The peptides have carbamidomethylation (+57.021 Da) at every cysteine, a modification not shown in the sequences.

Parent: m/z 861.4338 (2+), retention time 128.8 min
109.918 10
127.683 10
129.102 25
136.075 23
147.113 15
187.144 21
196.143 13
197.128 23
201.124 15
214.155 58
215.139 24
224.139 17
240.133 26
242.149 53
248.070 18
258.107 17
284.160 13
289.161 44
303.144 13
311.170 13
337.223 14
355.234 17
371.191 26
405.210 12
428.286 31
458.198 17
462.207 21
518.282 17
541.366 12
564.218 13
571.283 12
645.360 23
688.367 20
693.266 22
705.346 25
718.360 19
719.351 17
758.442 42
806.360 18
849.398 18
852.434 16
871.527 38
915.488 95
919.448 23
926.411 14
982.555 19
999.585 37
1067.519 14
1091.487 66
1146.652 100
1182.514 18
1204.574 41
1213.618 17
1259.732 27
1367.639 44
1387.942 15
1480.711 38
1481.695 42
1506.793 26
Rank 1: QILYLGDLLETCHF
Conf.: near certain, 99%
Mods: only the fixed ones
Monoisotopic mass: 1720.8494 Da
Precursor mass error: +2.1 ppm
Backbone bonds with an ion: 9 of 13
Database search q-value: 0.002
Protein match: Eukaryotic translation initiation factor 3 subunit K (EIF3K, Q9UBQ5)
Location: 101-114
Species: Homo sapiens
Specificity: one end was not made by the enzyme
Identified fragments: y2+ at 303.144 | y4+ at 564.218 | y5+ at 693.266 | y6+ at 806.360 | y7+ at 919.448 | y9+ at 1091.487 | y10+ at 1204.574 | y11+ at 1367.639 | y12+ at 1480.711 | b2+ at 242.149 | b3+ at 355.234 | b2-H2O+ at 224.139 | b3-H2O+ at 337.223 | a2+ at 214.155 | prec-H2O++ at 852.434 | imm Y at 136.075

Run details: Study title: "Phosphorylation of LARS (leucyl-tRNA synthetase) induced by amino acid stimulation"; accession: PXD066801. Sample origin: Homo sapiens. The study asks which post-translational modifications leucyl-tRNA synthetase (LARS) acquires when cells are stimulated with amino acids, linked to its lysosomal, mTORC1-activating role. FLAG-tagged LARS expressed in HEK293T cells was affinity-purified after 24 h amino acid starvation or after 1 h amino acid restimulation, and the LARS gel band was analysed for phosphorylation. The sample: strain: HEK293T; material: cells; genotype: overexpression of FLAG-tagged LARS; extract: anti-FLAG affinity purification, in-gel digest of LARS band. Digestion was done with trypsin. Instrument = Orbitrap Eclipse.